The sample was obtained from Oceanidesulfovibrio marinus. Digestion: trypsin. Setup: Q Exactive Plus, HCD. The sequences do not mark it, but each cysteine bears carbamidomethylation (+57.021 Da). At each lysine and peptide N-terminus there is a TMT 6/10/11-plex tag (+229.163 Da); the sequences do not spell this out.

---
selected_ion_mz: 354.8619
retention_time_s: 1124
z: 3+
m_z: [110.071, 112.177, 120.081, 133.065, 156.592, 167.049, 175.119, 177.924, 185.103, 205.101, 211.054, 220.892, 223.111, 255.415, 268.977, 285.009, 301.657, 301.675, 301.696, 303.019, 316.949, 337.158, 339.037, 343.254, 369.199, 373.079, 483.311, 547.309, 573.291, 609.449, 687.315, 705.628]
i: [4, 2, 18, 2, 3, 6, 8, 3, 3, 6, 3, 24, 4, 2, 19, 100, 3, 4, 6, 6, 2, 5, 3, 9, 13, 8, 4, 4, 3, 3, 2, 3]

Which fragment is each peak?
175.119: y(1)+ +R
156.592: y(2)++ +H
369.199: y(3)+ +G
185.103: y(3)++
573.291: y(5)+ +GF
343.254: b(1)+ +L
547.309: b(3)+ +M[+15.9949]G
483.311: b(3)-CH4SO+
110.071: H immonium
120.081: F immonium

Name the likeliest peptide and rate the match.
LM[+15.9949]GFGHR (very strong)

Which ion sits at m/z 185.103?
The peak at m/z 185.103 is assigned to y(3)++, which represents the last 3 residues (GHR), charge 2+.

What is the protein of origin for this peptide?
Citrate synthase (E8L03_18340, A0ABX6NME2), residues 307 to 313; the same sequence is also encoded elsewhere (other genes: 1).

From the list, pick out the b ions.
b1 and b3.

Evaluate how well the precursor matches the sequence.
Calc. m/z 354.8621, error -0.4 ppm.